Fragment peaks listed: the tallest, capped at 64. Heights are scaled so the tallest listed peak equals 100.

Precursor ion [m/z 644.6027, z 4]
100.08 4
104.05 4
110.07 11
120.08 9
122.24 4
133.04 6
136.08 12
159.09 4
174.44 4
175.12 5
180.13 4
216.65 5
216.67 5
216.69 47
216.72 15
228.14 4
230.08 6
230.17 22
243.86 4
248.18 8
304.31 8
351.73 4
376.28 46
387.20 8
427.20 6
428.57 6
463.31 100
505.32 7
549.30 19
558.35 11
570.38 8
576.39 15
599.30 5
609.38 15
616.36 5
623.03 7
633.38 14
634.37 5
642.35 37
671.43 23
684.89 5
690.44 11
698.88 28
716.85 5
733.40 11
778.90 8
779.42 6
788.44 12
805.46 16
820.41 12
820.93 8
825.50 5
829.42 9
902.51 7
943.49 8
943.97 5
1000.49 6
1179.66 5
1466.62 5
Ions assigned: y_1 = 376.28 | y_2 = 463.31 | y_3 = 576.39 | y_4 = 690.44 | y_5 = 805.46 | b_2^2 = 351.73 | b_5^2 = 549.30 | b_6^2 = 642.35 | b_6^3 = 428.57 | b_7^2 = 698.88 | b_8^2 = 778.90 | b_9^2 = 829.42 | b_11^2 = 943.49 | b_12^2 = 1000.49 | y_1-NH3^2 = 180.13 | y_5-NH3 = 788.44 | b_9-H2O^2 = 820.41 | b_9-NH3^2 = 820.93 | internal NI = 228.14 | internal N[+0.9840]N = 230.08 | immonium H = 110.07 | immonium C(cam) = 133.04 | immonium W = 159.09 | intact tag = 230.17
Candidate: [+229.1629]-K[+229.1629]DHEEWIC[+57.0215]TIN[+0.9840]NISK[+229.1629]
ID confidence: very strong, 98%
Modifications: a TMT 6/10/11-plex tag on the N-terminus, a TMT 6/10/11-plex tag on K1, carbamidomethylation on C8, deamidation on N11 and a TMT 6/10/11-plex tag on K15 | Error: +3.7 ppm | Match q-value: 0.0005 | Organism: Rattus norvegicus | Neutral mass: 2574.382 Da | Residues whose order the peaks leave open: K1-D2, H3-E5

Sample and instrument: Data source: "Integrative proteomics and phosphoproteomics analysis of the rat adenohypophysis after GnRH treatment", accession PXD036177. The specimen is from Rattus norvegicus. The digesting enzyme was trypsin. For these measurements the instrument was Q Exactive HF and fragmentation was done by HCD.